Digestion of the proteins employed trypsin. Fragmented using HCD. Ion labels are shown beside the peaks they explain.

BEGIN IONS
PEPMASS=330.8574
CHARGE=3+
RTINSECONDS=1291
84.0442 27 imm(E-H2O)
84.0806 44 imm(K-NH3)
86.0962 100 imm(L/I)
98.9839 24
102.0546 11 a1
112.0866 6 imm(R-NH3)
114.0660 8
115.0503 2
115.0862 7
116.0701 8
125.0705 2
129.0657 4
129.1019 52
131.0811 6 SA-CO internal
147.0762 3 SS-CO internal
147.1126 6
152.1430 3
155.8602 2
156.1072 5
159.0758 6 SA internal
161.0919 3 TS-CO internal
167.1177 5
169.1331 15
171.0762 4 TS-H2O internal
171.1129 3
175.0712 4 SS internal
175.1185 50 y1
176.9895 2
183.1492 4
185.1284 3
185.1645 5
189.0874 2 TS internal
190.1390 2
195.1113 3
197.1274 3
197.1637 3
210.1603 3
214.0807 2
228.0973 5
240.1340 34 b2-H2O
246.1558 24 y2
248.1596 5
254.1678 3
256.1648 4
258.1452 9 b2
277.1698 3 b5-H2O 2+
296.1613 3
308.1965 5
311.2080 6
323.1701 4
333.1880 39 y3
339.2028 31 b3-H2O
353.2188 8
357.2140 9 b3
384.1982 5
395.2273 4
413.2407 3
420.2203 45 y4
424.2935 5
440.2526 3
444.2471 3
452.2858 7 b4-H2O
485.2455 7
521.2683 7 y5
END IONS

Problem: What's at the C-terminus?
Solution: Residue: arginine (R).

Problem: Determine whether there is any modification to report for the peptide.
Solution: Negative.

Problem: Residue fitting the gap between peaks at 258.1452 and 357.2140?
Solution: Subtraction gives 99.0688, which matches the residue mass of valine (V) (99.0684).

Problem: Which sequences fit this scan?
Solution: EKVLTSSAR (confident, 99%)

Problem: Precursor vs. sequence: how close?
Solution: m/z (calc) = 330.8575; error = -0.2 ppm.

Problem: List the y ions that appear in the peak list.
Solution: y1, y2, y3, y4 and y5.

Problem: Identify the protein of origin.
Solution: Albumin (ALB, A0A140T897, Bos taurus), residues 210 to 218.